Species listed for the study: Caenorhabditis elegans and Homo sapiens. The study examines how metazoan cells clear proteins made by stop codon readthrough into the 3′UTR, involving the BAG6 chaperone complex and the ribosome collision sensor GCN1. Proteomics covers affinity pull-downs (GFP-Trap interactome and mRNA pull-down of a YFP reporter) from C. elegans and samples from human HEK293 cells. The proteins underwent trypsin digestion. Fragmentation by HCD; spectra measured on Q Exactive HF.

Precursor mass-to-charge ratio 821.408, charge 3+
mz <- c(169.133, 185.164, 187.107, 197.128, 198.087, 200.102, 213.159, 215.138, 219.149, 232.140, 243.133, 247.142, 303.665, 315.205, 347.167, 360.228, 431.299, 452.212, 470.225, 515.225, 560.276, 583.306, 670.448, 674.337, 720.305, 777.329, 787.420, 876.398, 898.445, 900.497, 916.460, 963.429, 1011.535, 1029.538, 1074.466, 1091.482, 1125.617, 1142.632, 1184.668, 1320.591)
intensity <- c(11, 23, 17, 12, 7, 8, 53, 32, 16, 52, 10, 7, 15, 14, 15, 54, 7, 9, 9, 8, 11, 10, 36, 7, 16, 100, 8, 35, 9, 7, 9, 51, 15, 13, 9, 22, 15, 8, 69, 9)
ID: ELSGTIK[+58.0055]EILGTAQSVGC[+57.0215]NVDGR
Estimated probability: 0.75
Close rivals: none of these (0.25)
Precursor neutral mass: 2461.202 Da
Peak annotations:
y7	777.329
y2	232.140
y9	963.429
y8	876.398
a2	215.138
y10	1091.482
int SV	187.107
y6	720.305
b9-18	1011.535
y3	347.167
b9	1029.538
y5	560.276
b2	243.133
b6-18	583.306
b8-18	898.445
b5-18	470.225
b8	916.460
y13	1320.591
y10-17	1074.466
b7	787.420
int AQ	200.102
b10	1142.632